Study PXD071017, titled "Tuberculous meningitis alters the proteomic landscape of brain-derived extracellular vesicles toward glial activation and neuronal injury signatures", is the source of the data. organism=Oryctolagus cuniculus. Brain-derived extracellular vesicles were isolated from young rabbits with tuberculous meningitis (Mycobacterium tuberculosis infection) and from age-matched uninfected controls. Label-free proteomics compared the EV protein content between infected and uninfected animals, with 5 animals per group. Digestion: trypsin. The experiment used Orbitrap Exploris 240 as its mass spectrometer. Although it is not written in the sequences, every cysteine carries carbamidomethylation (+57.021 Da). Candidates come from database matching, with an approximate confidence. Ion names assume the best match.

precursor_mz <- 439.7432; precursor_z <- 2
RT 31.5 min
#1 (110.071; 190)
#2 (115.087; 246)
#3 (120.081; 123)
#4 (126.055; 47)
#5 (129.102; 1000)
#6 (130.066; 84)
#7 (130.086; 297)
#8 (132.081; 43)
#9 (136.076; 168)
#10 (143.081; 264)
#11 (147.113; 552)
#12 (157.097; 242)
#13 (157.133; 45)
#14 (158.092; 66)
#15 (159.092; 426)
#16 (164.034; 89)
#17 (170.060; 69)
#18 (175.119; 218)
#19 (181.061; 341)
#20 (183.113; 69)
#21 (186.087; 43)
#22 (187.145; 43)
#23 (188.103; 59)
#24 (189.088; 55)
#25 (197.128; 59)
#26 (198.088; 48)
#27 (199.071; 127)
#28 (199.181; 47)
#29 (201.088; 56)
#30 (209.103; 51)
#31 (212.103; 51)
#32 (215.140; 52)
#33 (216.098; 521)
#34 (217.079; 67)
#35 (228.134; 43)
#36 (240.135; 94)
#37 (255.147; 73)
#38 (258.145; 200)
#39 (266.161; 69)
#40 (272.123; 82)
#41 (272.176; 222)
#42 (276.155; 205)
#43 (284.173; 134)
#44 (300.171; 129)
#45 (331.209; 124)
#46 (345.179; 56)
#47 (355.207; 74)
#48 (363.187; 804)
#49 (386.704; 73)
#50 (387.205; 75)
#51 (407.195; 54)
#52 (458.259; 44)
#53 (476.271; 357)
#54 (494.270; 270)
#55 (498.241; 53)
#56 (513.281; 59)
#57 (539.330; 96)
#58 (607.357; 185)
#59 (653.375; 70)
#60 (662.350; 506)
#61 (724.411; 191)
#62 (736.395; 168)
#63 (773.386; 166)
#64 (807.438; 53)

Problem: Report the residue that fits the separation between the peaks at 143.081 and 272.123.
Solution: They sit 129.042 apart, and that matches glutamate (E) (residue mass 129.043).

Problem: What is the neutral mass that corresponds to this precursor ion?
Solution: Take the m/z, subtract 1.00728, multiply what remains by 2, and you get 877.472 Da.

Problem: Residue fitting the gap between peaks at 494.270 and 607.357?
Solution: The gap equals 113.087 and corresponds to leucine or isoleucine (L/I), which has a residue mass of 113.084.

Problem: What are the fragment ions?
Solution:
| m/z | ion |
|---|---|
| 175.12 | y1+ +R |
| 331.21 | y3+ +GV |
| 494.27 | y4+ +Y |
| 607.36 | y5+ +I |
| 736.40 | y6+ +E |
| 807.44 | y7+ +A |
| 143.08 | b2+ +AA |
| 272.12 | b3+ +E |
| 158.09 | y1-NH3+ |
| 115.09 | a2+ |
| 136.08 | imm. Y |

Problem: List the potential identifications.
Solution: AAEIYGVR
Estimated confidence: good, 90%

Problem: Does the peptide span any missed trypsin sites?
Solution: No site was missed.

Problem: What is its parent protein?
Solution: Transgelin-3 (TAGLN3, G1SKT8), residues 99 to 106.